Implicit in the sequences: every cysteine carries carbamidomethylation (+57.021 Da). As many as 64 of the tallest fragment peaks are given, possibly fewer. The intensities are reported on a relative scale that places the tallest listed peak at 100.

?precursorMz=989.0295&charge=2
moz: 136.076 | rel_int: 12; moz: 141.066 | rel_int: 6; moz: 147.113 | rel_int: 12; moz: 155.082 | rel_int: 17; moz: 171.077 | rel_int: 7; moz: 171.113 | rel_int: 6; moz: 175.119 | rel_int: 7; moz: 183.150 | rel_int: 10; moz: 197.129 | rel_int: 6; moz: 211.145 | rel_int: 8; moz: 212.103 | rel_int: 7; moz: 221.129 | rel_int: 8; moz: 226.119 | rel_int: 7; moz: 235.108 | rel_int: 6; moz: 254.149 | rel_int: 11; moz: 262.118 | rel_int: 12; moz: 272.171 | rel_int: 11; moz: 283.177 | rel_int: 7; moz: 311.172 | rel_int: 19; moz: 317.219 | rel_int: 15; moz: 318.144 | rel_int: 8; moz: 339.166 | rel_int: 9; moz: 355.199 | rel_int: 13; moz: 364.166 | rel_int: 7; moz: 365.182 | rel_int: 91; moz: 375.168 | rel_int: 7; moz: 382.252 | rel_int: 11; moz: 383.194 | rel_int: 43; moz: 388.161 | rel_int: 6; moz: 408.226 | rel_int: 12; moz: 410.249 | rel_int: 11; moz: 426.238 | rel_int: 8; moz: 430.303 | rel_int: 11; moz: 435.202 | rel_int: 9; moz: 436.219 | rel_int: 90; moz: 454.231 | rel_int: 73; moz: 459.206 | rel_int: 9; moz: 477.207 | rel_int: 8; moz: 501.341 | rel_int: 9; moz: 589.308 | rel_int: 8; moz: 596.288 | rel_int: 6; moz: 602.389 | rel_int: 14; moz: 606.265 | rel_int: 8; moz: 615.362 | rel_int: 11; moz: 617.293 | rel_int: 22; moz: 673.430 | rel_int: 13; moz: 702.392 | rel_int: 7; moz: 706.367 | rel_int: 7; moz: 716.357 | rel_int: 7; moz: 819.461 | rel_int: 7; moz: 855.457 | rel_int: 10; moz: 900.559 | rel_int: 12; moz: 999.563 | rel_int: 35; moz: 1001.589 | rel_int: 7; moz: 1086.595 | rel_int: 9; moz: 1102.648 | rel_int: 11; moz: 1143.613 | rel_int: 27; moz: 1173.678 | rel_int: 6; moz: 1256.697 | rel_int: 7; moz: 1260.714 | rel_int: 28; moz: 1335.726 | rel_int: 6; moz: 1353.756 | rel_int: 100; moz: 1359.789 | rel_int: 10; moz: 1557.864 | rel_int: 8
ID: FGGASGFPLGSPLSSPVFPR
Est. probability: 99%
Theoretical neutral mass: 1976.0156 Da; Precursor mass error: +14.6 ppm; Cleavages seen: 11 of 19; Measured neutral mass: 1976.044 Da; Order not fixed by the main ion series: F1-G3, A4-G6, P12-S14, P16-F18
Identified fragments: 175.119 [y(1)] | 262.118 [b(3)] | 272.171 [y(2)] | 355.199 [PLGS internal] | 477.207 [b(6)] | 606.265 [b(7)-H2O] | 615.362 [y(5)] | 702.392 [y(6)] | 999.563 [y(9)] | 1086.595 [y(10)] | 1143.613 [y(11)] | 1256.697 [y(12)] | 1335.726 [y(13)-H2O] | 1353.756 [y(13)]

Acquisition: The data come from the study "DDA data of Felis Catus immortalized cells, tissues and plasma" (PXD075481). The origin of the sample is Felis catus. Recorded for this sample: material: brain tissue; health: healthy. Proteins were subjected to digestion with trypsin. Spectra were acquired by HCD fragmentation; the instrument was Q Exactive HF.